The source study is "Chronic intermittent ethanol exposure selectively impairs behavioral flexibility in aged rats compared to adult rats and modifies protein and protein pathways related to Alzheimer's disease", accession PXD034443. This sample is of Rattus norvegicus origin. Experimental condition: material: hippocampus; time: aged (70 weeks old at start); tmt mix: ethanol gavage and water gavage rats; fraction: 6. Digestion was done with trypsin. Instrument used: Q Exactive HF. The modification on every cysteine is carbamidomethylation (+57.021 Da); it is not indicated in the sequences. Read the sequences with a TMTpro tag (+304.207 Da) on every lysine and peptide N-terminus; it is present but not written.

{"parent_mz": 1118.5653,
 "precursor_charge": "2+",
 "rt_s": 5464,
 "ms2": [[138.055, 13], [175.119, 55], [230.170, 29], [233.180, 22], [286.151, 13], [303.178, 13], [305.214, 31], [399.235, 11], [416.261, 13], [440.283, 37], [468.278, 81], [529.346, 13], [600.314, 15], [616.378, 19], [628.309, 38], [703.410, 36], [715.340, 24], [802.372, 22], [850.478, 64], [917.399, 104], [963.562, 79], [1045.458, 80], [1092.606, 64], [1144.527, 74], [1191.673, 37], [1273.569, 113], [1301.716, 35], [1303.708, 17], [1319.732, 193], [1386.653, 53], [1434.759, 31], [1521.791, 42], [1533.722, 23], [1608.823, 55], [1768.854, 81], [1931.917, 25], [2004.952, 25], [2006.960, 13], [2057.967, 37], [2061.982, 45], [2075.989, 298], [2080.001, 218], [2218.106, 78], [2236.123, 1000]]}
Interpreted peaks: 175.119 [y1+ +R], 303.178 [y2+ +Q], 416.261 [y3+ +L], 529.346 [y4+ +L], 616.378 [y5+ +S], 703.410 [y6+ +S], 850.478 [y7+ +F], 963.562 [y8+ +I], 1092.606 [y9+ +E], 1191.673 [y10+ +V], 1319.732 [y11+ +Q], 1434.759 [y12+ +D], 1521.791 [y13+ +S], 1608.823 [y14+ +S], 1768.854 [y15+ +C], 468.278 [b1+ +Y], 628.309 [b2+ +C], 715.340 [b3+ +S], 802.372 [b4+ +S], 917.399 [b5+ +D], 1045.458 [b6+ +Q], 1144.527 [b7+ +V], 1273.569 [b8+ +E], 1386.653 [b9+ +I], 1533.722 [b10+ +F], 286.151 [y2-NH3+], 399.235 [y3-NH3+], 1301.716 [y11-H2O+], 440.283 [a1+], 600.314 [a2+], 2236.123 [parent+], 305.214 [whole tag]
Best match: YCSSDQVEIFSSLLQR (confidence 99%)
Modified residues: only the fixed ones | Formula: C91[13C]7H155N23[15N]2O32S | Precursor mass error: -0.3 ppm | Matched intensity: 76% | Bonds covered: 15 of 15 | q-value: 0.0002